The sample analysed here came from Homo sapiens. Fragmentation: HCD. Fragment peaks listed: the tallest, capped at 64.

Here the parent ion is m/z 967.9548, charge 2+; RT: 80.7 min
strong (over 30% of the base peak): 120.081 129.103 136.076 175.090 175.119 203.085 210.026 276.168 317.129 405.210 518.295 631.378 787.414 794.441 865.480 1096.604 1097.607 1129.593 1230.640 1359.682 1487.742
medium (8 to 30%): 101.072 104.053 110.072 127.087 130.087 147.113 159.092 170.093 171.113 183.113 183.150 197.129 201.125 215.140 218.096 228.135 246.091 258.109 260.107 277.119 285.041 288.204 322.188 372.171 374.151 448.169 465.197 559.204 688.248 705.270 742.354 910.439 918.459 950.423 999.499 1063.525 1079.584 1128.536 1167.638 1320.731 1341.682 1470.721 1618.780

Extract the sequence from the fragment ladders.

The precursor at m/z 967.9548 with charge 2+ has a neutral mass of 1933.895 Da.

y series read C-terminus first; origin at water plus a proton (19.018):
y1 175.119: +156.101 = R
y2 276.168: +101.049 = T
y3 405.210: +129.042 = E
y4 518.295: +113.085 = L/I
y5 631.378: +113.083 = L/I
y6 794.441: +163.063 = Y
y7 865.480: +71.039 = A
y9 1129.593: +264.113 = perhaps T + Y (order unknown)
y10 1230.640: +101.047 = T
y11 1359.682: +129.042 = E
y12 1487.742: +128.060 = Q
y13 1618.780: +131.038 = M
Difference between MH+ and the last y ion: 316.12 = perhaps C(+57.02) + R (order unknown)

b ions in order from the N-terminus, measured from a proton (1.007):
b2 203.085: +202.078 = perhaps A + M, or D + S, or T + T (order unknown)
b3 317.129: +114.044 = N
b4 448.169: +131.040 = M
b6 705.270: +257.101 = perhaps A + W, or C(+57.02) + P, or E + Q (order unknown)

These singly charged ions give only part of the sequence: [gap 202.078]NMQET[gap 264.113]AYLLETR. I and L are not distinguished.

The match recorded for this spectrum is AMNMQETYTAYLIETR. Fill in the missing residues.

202.078: AM, 202.078 by calculation
264.113: YT, 264.111 by calculation
Whole peptide: calculated 1933.891 Da, measured 1933.895.

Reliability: 99%
What each peak is: 175.12 -> y1 | 276.17 -> y2 | 405.21 -> y3 | 518.30 -> y4 | 631.38 -> y5 | 794.44 -> y6 | 865.48 -> y7 | 1129.59 -> y9 | 1230.64 -> y10 | 1359.68 -> y11 | 1487.74 -> y12 | 1618.78 -> y13 | 203.09 -> b2 | 317.13 -> b3 | 448.17 -> b4 | 705.27 -> b6 | 1341.68 -> y11-H2O | 1470.72 -> y12-NH3 | 559.20 -> b5-NH3 | 688.25 -> b6-NH3 | 175.09 -> a2 | 218.10 -> int. MN-CO | 246.09 -> int. MN | 258.11 -> int. QE | 260.11 -> int. MQ | 374.15 -> int. NMQ | 101.07 -> Q immonium | 104.05 -> M immonium | 136.08 -> Y immonium